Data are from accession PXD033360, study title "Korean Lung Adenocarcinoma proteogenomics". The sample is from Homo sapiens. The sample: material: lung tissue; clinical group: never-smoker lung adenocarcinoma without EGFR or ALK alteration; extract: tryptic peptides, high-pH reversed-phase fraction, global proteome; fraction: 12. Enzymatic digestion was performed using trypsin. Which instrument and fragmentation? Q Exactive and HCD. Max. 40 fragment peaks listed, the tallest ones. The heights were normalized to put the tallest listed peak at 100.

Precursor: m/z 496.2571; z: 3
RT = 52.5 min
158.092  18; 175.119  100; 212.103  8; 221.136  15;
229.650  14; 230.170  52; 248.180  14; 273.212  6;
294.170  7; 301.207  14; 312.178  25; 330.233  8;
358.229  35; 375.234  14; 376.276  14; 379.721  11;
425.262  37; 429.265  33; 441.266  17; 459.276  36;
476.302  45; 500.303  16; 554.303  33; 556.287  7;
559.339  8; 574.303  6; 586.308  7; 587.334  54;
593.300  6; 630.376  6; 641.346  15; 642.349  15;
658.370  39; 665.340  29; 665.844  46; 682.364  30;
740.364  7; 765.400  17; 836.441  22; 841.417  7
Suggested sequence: [+229.1629]-QTQAM[+15.9949]QELHR (prob. 99%)
Modifications: a TMT 6/10/11-plex tag on the N-terminus and oxidation on M5; Calculated monoisotopic mass: 1485.7561 Da; Precursor mass error: -4.5 ppm; Bond coverage: 9 of 9; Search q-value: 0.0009; Protein match: GTPase IMAP family member 4 (GIMAP4, Q9NUV9); Protein positions: 236-245
Fragment ions: {"175.119": "y1+", "312.178": "y2+", "425.262": "y3+", "554.303": "y4+", "682.364": "y5+", "358.229": "b1+", "459.276": "b2+", "587.334": "b3+", "658.370": "b4+", "158.092": "y1-NH3+", "294.170": "y2-H2O+", "665.340": "y5-NH3+", "765.400": "y6-CH4SO+", "836.441": "y7-CH4SO+", "441.266": "b2-H2O+", "641.346": "b4-NH3+", "330.233": "a1+", "559.339": "a3+", "630.376": "a4+", "230.170": "intact tag"}